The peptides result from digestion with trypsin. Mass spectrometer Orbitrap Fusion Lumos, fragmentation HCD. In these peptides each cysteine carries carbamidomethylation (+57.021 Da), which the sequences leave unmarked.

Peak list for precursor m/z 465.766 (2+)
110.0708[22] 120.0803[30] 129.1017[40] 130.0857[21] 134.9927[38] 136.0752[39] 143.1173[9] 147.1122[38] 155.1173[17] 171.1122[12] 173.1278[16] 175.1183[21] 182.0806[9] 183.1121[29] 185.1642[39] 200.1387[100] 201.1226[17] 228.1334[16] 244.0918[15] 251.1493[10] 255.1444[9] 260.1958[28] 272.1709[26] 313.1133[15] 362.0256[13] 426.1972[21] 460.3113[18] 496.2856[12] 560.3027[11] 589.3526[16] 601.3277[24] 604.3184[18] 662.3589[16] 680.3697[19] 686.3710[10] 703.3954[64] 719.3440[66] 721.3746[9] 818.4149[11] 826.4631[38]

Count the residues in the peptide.
It contains 8 residues.

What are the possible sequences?
NLNESLLK
Assignment confidence: 0.99

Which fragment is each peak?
{"129.1017": "y1-H2O", "130.0857": "y1-NH3", "147.1122": "y1", "200.1387": "a2", "228.1334": "b2", "260.1958": "y2", "460.3113": "y4", "589.3526": "y5", "686.3710": "y6-NH3", "703.3954": "y6"}

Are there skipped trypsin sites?
No, none.

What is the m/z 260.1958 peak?
The ion observed at m/z 260.1958 is y2. It represents the last 2 residues (LK), charge 1+.

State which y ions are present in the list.
y1, y2, y4, y5 and y6.